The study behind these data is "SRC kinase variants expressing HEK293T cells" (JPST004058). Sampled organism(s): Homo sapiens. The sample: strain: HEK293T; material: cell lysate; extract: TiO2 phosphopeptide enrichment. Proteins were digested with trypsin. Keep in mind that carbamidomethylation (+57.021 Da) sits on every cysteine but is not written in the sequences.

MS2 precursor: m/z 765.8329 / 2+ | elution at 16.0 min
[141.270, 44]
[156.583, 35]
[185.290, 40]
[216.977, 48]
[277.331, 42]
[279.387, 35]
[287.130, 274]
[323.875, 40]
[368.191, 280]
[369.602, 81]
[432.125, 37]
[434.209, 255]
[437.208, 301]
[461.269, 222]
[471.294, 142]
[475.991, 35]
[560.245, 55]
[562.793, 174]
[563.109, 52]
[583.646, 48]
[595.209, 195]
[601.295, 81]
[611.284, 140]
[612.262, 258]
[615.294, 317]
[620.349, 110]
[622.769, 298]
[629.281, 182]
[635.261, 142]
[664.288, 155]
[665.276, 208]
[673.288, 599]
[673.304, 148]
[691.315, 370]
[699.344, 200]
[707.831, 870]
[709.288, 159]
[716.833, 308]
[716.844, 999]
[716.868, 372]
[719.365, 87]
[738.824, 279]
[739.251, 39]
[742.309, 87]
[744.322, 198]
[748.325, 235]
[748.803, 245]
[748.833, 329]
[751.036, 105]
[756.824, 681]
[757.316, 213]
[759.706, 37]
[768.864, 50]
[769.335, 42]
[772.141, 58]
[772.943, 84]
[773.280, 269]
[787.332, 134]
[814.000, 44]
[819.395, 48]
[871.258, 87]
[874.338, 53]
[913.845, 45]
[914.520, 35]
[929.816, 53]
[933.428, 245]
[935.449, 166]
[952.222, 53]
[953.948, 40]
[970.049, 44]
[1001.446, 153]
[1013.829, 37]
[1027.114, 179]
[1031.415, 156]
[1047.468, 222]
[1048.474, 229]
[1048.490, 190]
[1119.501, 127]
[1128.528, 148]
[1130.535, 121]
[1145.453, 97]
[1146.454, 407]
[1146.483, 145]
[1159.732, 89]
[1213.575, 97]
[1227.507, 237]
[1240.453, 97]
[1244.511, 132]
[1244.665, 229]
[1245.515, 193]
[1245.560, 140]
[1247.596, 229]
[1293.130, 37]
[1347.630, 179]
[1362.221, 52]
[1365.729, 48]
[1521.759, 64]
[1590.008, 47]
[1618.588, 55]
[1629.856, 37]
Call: GQTVNEDS(ph)MDVKK
Estimated confidence: very strong, 99%
Mods: phosphorylation on S8
Calculated mass: 1529.6433 Da
Error: +5.2 ppm
Matched intensity: 39%
Source protein: Sex comb on midleg-like protein 2 (SCML2, Q9UQR0)
Location: 2-14
Taxon: Homo sapiens
Stretches of unproven order: G1-Q2, M9-K13
Peak labels: b3 at 287.130, b4-H2O at 368.191, y4-H2O at 471.294, a6 at 601.295, b6-H2O at 611.284, b6-NH3 at 612.262, y5 at 620.349, y10++ at 622.769, b6 at 629.281, y11-H2O++ at 664.288, y11++ at 673.288, precursor-H3PO4++ at 716.844, b7 at 744.322, precursor-H2O++ at 756.824, precursor-NH3++ at 757.316, y6-H2O at 769.335, y6 at 787.332, y8-H3PO4 at 933.428, y8 at 1031.415, y9-H3PO4 at 1047.468, y9-H3PO4 isotope at 1048.474, y9 at 1145.453, y10-NH3 at 1227.507, y10 at 1244.511, y10 isotope at 1245.515, y11-H3PO4 at 1247.596